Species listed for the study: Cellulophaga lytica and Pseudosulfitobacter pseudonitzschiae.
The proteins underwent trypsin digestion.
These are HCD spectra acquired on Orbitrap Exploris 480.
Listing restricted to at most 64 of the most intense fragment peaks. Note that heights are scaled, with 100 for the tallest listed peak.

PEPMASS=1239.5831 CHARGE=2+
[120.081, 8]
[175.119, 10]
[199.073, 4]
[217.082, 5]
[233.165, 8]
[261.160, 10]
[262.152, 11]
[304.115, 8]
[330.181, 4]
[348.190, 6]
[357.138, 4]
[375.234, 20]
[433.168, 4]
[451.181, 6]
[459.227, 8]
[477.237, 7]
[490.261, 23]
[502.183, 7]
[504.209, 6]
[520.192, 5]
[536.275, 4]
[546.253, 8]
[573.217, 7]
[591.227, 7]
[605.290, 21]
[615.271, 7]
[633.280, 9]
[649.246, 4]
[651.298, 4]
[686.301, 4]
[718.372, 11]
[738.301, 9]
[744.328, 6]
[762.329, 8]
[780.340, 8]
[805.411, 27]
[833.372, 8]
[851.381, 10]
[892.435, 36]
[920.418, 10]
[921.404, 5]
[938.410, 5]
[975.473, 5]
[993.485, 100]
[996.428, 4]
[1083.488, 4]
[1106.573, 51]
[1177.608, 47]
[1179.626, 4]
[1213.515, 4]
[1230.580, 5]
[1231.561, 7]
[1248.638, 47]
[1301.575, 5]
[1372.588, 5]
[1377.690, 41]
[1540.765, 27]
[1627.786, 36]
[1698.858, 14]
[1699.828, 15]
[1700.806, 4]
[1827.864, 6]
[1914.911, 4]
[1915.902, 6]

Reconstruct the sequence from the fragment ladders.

Neutral mass 2477.152 Da (precursor m/z 1239.5831, 2+).

For the y series, read from the C-terminus and start from water plus a proton (19.018):
y1 175.119: +156.101 = R
y2 262.152: +87.033 = S
y3 375.234: +113.082 = L/I
y4 490.261: +115.027 = D
y5 605.290: +115.029 = D
y6 718.372: +113.082 = L/I
y7 805.411: +87.039 = S
y8 892.435: +87.024 = S
y9 993.485: +101.050 = T
y10 1106.573: +113.088 = L/I
y11 1177.608: +71.035 = A
y12 1248.638: +71.030 = A
y13 1377.690: +129.052 = E
y14 1540.765: +163.075 = Y
y15 1627.786: +87.021 = S
y17 1827.864: +200.078 = a gap that could be A + E, or C + P
y18 1914.911: +87.047 = S
MH+ minus the last y ion: 563.25 = an unresolved gap

b series, reading in from the N-terminus, initial value a proton (1.007):
b2 261.160: +260.153 = a gap that could be F + L/I
b3 348.190: +87.030 = S
b4 477.237: +129.047 = E
b6 651.298: +174.061 = a gap that could be A + C, or S + S
b7 780.340: +129.042 = E
b8 851.381: +71.041 = A
b9 938.410: +87.029 = S
b(n) 1372.588: +434.178 = an unresolved gap

From b 477.237, y 1914.911 and the neutral mass: 87.02 = S

Putting the steps together: [260.153 Da]SESSEASYEAALTSSLDDLSR. This is not a full sequence. L is written for L/I.

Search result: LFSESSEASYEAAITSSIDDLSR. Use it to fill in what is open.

Gap 260.153 -> LF (260.152)
The peptide's calculated mass is 2477.145 Da.

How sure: confident, 99%
Fragment assignments: 175.119 -> y1; 262.152 -> y2; 375.234 -> y3; 490.261 -> y4; 605.290 -> y5; 718.372 -> y6; 805.411 -> y7; 892.435 -> y8; 993.485 -> y9; 1106.573 -> y10; 1177.608 -> y11; 1248.638 -> y12; 1377.690 -> y13; 1540.765 -> y14; 1627.786 -> y15; 1827.864 -> y17; 1914.911 -> y18; 261.160 -> b2; 348.190 -> b3; 477.237 -> b4; 651.298 -> b6; 780.340 -> b7; 851.381 -> b8; 938.410 -> b9; 1301.575 -> b12; 1372.588 -> b13; 975.473 -> y9-H2O; 330.181 -> b3-H2O; 459.227 -> b4-H2O; 546.253 -> b5-H2O; 633.280 -> b6-H2O; 762.329 -> b7-H2O; 833.372 -> b8-H2O; 233.165 -> a2; 1230.580 -> precursor-H2O²⁺; 199.073 -> int(SE-H2O); 217.082 -> int(SE); 304.115 -> int(SES); 451.181 -> int(FSES); 120.081 -> Imm-F; 1915.902 -> y18+i